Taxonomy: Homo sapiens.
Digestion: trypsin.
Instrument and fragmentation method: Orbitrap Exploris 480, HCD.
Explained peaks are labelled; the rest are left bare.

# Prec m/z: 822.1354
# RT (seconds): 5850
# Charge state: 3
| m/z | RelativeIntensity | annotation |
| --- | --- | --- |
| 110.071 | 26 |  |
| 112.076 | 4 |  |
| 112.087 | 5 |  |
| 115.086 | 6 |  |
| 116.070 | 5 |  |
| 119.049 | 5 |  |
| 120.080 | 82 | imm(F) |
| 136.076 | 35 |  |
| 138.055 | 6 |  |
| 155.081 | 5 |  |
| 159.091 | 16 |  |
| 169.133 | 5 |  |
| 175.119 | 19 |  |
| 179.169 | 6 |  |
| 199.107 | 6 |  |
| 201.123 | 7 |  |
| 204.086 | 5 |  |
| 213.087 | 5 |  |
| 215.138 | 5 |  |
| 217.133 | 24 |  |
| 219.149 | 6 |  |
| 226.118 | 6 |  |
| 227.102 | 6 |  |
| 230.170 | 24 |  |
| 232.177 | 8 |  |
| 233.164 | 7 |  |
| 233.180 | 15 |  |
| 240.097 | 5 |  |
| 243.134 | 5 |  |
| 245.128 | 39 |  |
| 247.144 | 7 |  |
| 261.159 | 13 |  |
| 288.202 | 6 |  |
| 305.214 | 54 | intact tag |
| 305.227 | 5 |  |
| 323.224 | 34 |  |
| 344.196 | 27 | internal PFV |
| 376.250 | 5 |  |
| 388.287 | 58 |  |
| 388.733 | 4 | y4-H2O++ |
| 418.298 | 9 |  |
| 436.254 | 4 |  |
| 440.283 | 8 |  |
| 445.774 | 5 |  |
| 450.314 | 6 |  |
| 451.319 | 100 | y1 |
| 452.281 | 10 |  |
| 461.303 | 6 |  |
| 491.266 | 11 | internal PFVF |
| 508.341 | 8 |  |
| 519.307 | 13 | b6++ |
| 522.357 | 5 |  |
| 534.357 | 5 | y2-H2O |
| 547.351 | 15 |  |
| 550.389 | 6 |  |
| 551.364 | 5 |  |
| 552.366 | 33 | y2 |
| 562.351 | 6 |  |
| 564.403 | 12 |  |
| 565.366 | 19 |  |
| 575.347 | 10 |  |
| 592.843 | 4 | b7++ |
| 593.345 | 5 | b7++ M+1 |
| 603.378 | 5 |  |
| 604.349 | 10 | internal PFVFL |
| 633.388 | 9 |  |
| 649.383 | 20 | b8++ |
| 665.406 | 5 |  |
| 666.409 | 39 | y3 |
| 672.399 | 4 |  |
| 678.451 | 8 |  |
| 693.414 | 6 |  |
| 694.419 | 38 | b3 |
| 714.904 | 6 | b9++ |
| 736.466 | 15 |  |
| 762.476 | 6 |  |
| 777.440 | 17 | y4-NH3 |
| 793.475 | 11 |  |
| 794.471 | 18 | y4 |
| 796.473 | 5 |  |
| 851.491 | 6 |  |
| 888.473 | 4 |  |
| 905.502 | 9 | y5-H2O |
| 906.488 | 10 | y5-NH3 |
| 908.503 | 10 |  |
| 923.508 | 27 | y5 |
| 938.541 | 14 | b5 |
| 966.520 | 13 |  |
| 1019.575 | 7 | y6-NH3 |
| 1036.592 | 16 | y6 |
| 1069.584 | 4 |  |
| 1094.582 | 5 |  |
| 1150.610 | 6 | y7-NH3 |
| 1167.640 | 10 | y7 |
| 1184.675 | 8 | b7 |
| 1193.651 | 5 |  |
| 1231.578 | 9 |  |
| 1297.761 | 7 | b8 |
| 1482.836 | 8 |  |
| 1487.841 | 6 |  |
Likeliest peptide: FNK[+304.2071]PFVFLMIEQNTK[+304.2071] 99%
PTMs: a TMTpro tag on K3 and a TMTpro tag on K15
Formula: C104[13C]14H184N22[15N]4O28S
Calculated monoisotopic mass: 2463.3845 Da
Cleavages seen: 11 of 14
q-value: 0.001
Protein: Alpha-1-antitrypsin (SERPINA1, P01009)
Taxon: Homo sapiens